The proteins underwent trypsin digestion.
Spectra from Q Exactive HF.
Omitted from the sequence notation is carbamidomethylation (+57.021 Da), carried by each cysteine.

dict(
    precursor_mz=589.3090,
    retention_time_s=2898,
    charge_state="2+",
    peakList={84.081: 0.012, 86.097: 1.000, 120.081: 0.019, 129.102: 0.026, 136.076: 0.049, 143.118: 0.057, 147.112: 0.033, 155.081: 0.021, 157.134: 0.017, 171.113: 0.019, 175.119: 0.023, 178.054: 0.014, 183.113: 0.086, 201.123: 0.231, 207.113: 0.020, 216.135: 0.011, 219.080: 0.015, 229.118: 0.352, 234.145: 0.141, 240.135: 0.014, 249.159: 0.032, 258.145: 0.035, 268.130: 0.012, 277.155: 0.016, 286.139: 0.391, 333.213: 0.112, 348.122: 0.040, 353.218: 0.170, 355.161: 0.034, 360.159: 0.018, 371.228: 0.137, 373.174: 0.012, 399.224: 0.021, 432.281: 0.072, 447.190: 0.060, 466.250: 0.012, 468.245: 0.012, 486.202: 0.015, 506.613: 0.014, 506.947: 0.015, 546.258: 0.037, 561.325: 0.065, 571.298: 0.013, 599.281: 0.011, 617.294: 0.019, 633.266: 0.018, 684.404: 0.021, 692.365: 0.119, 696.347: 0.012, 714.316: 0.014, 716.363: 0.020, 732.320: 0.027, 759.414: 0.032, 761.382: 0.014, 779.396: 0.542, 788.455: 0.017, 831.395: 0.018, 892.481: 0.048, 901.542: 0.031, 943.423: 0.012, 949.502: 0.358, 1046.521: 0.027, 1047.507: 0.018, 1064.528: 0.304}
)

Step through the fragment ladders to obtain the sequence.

The precursor's neutral mass is 1176.603 Da, given m/z 589.3090 and charge 2+.

From the C-terminus, the y series, with water plus one proton (19.018) as its origin:
y1 147.112: +128.094 = K
y2 234.145: +87.033 = S
y3 333.213: +99.068 = V
y4 432.281: +99.068 = V
y5 561.325: +129.044 = E
y6 692.365: +131.040 = M
y7 779.396: +87.031 = S
y8 892.481: +113.085 = L/I
y9 949.502: +57.021 = G
y10 1064.528: +115.026 = D
From the final y ion to the full peptide (MH+): 113.08 = L/I

b series, reading in from the N-terminus, initial value a proton (1.007):
b2 229.118: +228.111 = possibly D + L/I, or E + V, or M + P (order not shown)
b3 286.139: +57.021 = G
b4 399.224: +113.085 = L/I
b6 617.294: +218.070 = possibly A + M(+15.99), or M + S (order not shown)

For the matched peptide, IDGLSMEVVSK, the calculated mass is 1176.606 Da. Caveat: nothing in these steps tells L from I.

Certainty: 99%
What each peak is: 84.081 -> imm(K-17) | 86.097 -> imm(L/I) | 129.102 -> y1-18 | 143.118 -> int. GL-28 | 147.112 -> y1 | 171.113 -> int. GL | 201.123 -> a2 | 216.135 -> y2-18 | 219.080 -> int. SM | 229.118 -> b2 | 234.145 -> y2 | 258.145 -> a3 | 268.130 -> b3-18 | 286.139 -> b3 | 333.213 -> y3 | 348.122 -> int. SME | 360.159 -> int. MEV | 371.228 -> a4 | 373.174 -> int. DGLS | 399.224 -> b4 | 432.281 -> y4 | 447.190 -> int. SMEV | 466.250 -> y9-18^2 | 468.245 -> b5-18 | 561.325 -> y5 | 599.281 -> b6-18 | 617.294 -> b6 | 692.365 -> y6 | 761.382 -> y7-18 | 779.396 -> y7 | 892.481 -> y8 | 949.502 -> y9 | 1046.521 -> y10-18 | 1047.507 -> y10-17 | 1064.528 -> y10